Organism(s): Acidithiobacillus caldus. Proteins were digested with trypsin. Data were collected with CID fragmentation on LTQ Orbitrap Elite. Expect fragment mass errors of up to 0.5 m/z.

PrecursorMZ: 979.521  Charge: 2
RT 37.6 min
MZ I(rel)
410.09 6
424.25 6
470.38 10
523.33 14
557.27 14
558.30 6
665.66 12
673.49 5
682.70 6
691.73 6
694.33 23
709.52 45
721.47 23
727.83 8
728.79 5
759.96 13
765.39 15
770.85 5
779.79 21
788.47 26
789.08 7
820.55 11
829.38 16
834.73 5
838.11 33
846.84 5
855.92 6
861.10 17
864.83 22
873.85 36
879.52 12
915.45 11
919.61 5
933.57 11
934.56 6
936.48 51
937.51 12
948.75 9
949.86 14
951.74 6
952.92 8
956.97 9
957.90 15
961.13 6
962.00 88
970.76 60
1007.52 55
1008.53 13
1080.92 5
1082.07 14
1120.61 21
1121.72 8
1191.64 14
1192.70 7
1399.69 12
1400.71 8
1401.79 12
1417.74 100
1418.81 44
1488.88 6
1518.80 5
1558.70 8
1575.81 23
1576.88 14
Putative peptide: IVAVGTPEAIAGNAHSHTGR, confident, 99%
Formula: C83H136N28O27 | Monoisotopic mass: 1957.0130 Da | Explained intensity: 66% | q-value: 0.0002 | Protein's organism: Acidithiobacillus caldus | Order not fixed by the main ion series: I1-V2, P7-E8, H17-R20
Matched peaks: 470.38 y4; 523.33 b6-H2O; 557.27 y5; 558.30 y5 isotope; 694.33 y6; 709.52 y14++; 759.96 y15++; 765.39 y7; 788.47 y16++; 820.55 b9-H2O; 838.11 y17++; 873.85 y18++; 879.52 y8; 933.57 b10-H2O; 936.48 y9; 937.51 y9 isotope; 951.74 b10; 970.76 precursor-H2O++; 1007.52 y10; 1008.53 y10 isotope; 1120.61 y11; 1121.72 y11 isotope; 1191.64 y12; 1192.70 y12 isotope; 1399.69 y14-H2O; 1401.79 b15; 1417.74 y14; 1418.81 y14 isotope; 1488.88 b16; 1518.80 y15; 1558.70 y16-NH3; 1575.81 y16; 1576.88 y16 isotope